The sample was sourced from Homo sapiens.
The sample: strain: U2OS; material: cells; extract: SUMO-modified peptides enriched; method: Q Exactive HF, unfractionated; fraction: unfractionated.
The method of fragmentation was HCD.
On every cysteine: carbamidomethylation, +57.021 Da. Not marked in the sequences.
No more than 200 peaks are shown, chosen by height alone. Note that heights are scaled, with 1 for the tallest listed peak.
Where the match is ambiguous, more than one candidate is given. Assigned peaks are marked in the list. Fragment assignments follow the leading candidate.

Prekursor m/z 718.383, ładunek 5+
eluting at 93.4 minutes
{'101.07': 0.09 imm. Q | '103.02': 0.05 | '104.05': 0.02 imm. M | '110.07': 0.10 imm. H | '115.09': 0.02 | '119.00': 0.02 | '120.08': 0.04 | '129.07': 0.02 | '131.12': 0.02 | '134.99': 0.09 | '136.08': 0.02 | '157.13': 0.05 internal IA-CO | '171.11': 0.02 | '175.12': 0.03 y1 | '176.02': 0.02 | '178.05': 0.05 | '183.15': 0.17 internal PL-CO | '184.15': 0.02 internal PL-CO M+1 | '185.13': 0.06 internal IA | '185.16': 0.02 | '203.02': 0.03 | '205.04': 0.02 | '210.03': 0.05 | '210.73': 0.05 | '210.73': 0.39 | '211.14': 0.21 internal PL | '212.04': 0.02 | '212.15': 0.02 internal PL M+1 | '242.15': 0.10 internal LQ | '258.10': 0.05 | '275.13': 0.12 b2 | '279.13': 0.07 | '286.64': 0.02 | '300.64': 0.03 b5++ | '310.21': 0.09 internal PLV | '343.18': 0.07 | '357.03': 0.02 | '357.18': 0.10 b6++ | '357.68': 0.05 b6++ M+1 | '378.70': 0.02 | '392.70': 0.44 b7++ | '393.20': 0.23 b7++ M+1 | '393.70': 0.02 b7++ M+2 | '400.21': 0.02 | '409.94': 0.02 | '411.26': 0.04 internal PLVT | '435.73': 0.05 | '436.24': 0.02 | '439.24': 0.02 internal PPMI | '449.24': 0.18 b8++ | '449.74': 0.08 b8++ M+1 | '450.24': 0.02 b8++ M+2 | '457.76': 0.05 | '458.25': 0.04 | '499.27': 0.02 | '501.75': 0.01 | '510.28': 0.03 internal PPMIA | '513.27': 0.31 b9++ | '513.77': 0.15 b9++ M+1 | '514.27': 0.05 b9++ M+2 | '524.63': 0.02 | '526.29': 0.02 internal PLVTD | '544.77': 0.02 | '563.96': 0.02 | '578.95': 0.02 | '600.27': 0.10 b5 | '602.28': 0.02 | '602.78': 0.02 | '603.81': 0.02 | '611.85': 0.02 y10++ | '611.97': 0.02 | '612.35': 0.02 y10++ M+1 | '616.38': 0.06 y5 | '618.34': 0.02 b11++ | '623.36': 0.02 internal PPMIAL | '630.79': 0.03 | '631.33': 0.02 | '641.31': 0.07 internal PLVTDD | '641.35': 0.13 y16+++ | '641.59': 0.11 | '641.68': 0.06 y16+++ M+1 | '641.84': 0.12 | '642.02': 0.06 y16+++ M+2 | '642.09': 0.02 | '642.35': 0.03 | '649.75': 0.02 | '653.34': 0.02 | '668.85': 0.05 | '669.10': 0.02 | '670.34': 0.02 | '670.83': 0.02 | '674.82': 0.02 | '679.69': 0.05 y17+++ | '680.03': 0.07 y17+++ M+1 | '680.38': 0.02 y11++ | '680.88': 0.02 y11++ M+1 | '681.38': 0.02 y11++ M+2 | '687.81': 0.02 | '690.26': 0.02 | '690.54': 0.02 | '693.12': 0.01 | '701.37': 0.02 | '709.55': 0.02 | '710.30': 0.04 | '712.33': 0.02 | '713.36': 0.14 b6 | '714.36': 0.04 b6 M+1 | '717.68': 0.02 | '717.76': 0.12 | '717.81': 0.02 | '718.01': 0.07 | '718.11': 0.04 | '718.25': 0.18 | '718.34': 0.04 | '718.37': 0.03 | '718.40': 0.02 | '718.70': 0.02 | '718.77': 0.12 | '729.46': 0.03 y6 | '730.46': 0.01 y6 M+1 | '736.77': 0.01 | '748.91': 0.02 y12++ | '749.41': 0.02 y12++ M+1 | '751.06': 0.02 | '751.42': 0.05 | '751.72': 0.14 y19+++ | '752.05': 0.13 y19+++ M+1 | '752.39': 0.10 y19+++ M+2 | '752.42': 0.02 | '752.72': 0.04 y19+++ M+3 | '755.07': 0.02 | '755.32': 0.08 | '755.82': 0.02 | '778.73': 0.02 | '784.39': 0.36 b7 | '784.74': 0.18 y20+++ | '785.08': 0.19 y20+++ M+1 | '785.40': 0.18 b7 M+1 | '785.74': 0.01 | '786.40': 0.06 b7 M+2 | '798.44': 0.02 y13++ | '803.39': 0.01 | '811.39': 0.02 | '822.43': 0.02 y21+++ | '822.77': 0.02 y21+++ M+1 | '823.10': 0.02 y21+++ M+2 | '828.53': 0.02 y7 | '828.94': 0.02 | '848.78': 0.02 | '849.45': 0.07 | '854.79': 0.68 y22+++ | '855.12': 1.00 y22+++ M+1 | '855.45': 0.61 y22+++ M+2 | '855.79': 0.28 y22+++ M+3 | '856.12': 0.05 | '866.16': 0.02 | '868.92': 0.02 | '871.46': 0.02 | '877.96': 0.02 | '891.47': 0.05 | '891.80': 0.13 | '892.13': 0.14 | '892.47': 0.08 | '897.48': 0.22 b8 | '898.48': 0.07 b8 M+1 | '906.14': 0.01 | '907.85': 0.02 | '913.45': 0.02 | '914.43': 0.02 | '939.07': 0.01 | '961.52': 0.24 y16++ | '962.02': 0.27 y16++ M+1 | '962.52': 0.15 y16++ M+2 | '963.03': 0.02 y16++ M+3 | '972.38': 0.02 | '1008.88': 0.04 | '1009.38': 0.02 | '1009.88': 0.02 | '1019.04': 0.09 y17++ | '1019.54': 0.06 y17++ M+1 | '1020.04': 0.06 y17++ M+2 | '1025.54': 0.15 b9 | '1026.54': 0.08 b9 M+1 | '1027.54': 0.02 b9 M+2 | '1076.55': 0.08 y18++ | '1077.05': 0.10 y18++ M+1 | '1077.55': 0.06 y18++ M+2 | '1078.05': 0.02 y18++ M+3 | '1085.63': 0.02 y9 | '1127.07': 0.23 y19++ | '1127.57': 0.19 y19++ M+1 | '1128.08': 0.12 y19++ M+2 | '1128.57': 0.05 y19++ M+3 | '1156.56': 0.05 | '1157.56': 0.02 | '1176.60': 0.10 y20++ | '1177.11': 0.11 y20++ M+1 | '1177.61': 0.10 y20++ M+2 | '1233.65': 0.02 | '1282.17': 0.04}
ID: HHPPMIALQPLVTDDPTQVHHHQEVILVQTR as its M+1 isotope
Probability: 90%
Modified residues: none
Matched intensity: 72%
Bonds covered: 21 of 30
From protein: Transcriptional repressor protein YY1 (YY1, P25490)
Location: 79-109
Taxon: Homo sapiens
Neutral mass: 3586.879 Da (M+1 peak)